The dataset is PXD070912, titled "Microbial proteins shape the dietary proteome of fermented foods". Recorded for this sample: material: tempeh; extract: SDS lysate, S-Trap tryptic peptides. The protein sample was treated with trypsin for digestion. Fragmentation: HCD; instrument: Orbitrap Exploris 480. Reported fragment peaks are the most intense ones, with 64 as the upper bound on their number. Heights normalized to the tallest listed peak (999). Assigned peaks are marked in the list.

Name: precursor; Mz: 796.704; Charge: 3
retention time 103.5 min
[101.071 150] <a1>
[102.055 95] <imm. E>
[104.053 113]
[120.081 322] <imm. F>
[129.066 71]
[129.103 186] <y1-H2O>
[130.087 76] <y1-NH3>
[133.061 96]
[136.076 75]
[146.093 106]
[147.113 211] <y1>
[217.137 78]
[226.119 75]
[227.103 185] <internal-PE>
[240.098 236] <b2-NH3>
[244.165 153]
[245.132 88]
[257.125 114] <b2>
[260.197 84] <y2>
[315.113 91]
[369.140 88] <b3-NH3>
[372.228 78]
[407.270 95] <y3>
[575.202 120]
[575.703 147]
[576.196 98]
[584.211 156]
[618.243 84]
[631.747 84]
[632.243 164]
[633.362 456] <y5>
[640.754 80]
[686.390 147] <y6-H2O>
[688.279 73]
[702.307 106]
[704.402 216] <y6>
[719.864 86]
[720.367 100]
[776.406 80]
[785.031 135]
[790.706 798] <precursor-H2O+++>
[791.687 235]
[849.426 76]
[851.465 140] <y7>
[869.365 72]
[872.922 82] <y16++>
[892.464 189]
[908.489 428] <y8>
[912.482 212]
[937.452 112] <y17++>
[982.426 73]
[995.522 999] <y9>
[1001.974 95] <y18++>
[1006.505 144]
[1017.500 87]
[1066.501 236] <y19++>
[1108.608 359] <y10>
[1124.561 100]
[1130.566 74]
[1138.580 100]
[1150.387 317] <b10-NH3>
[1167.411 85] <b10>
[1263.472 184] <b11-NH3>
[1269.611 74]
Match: QQEEENEGSNILSGFAPEFLK plus a sodium ion in place of a proton (+21.982 Da), site not determined (prob. 0.90)